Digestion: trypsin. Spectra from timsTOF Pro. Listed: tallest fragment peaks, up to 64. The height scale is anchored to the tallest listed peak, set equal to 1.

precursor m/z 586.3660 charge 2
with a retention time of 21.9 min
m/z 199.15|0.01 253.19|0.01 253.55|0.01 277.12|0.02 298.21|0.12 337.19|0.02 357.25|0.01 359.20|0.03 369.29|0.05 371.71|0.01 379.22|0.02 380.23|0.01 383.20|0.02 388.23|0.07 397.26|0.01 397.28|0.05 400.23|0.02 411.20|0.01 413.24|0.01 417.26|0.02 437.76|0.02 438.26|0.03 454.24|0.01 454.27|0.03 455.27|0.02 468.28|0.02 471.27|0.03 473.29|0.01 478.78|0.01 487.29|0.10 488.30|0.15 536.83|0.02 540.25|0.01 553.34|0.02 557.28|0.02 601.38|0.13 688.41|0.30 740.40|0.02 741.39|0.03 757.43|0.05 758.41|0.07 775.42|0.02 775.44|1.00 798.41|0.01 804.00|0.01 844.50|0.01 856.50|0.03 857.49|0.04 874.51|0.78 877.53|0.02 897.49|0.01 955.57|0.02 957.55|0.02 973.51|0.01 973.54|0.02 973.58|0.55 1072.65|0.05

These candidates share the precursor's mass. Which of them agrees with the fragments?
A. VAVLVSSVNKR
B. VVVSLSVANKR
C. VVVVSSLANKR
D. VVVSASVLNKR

Which one? C, VVVVSSLANKR. The b and y ion matches total 3 for A, 10 for B, 15 for C and 9 for D.

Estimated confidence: 99%
Labelled peaks: [(199.15, "b2"), (298.21, "b3"), (359.20, "int(SSLA)"), (369.29, "a4"), (379.22, "y7-H2O++"), (388.23, "y7++"), (397.28, "b4"), (400.23, "y3-NH3"), (417.26, "y3"), (437.76, "y8++"), (471.27, "y4-NH3"), (478.78, "y9-NH3++"), (487.29, "y9++"), (488.30, "y4"), (536.83, "y10++"), (553.34, "b6-H2O"), (601.38, "y5"), (688.41, "y6"), (757.43, "y7-H2O"), (758.41, "y7-NH3"), (775.44, "y7"), (856.50, "y8-H2O"), (857.49, "y8-NH3"), (874.51, "y8"), (955.57, "y9-H2O"), (973.58, "y9"), (1072.65, "y10")]